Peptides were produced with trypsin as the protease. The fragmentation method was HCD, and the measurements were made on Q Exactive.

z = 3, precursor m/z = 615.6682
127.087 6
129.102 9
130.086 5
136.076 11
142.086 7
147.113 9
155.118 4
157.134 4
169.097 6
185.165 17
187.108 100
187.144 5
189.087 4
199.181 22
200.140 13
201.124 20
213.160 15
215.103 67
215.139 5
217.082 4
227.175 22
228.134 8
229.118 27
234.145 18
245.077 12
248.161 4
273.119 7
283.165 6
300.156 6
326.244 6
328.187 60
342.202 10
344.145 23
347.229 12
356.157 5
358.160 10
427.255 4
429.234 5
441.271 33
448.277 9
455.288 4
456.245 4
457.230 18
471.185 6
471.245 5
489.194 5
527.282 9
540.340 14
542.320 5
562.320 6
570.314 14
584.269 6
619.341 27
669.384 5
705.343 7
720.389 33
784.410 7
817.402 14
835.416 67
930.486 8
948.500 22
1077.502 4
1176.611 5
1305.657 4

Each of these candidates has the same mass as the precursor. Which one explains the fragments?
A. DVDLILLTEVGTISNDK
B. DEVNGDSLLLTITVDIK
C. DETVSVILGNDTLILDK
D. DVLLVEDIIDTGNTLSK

Select D (DVLLVEDIIDTGNTLSK). b and y ions with a match: 4 for A, 3 for B, 2 for C and 17 for D.

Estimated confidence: 0.99
Interpreted peaks:
147.113	y1 +K
234.145	y2 +S
347.229	y3 +L
448.277	y4 +T
562.320	y5 +N
619.341	y6 +G
720.389	y7 +T
835.416	y8 +D
948.500	y9 +I
1176.611	y11 +DI
1305.657	y12 +E
215.103	b2 +DV
328.187	b3 +L
441.271	b4 +L
540.340	b5 +V
669.384	b6 +E
784.410	b7 +D
129.102	y1-18
130.086	y1-17
817.402	y8-18
930.486	y9-18
187.108	a2
185.165	int VL-28
187.144	int TL-28
189.087	int DT-28
199.181	int LL-28
201.124	int LS
213.160	int VL
215.139	int TL
217.082	int DT
227.175	int LL
229.118	int VE
245.077	int ED
273.119	int TGN
326.244	int VLL
342.202	int LVE
344.145	int VED
358.160	int EDI
455.288	int LLVE
457.230	int LVED
471.245	int EDII